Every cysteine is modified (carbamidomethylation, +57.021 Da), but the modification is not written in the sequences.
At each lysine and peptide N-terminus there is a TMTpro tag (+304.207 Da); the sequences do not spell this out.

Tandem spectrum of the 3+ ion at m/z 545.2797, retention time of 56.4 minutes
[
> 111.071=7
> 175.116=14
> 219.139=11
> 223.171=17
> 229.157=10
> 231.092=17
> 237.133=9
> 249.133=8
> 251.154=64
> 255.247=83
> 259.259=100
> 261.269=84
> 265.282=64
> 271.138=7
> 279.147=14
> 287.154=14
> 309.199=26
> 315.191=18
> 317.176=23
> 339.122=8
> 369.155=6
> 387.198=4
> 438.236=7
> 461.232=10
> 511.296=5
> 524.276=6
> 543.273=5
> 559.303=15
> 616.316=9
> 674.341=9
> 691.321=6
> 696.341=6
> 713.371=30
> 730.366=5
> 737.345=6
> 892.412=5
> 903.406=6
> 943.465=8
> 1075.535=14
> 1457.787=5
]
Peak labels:
175.116 → y1
461.232 → b5++
559.303 → y4
616.316 → y5
674.341 → b3-NH3
696.341 → y6-NH3
713.371 → y6
730.366 → b10++
943.465 → y8
1075.535 → b7
Best hit: RDDTEPGPWTR - 0.99
Mods: only the fixed ones
Monoisotopic mass: 1632.8181 Da
Precursor mass error: -0.5 ppm
Share of listed intensity explained: 16%
Precursor neutral mass: 1632.817 Da

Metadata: The sample originates from Cricetulus griseus. Conditions of this sample: run type: fraction series; strain: CHO-K1 GS; material: cells; extract: tryptic peptides, high pH reversed-phase fraction; fraction: fraction 1. Digestion enzyme: trypsin. Run on timsTOF Pro.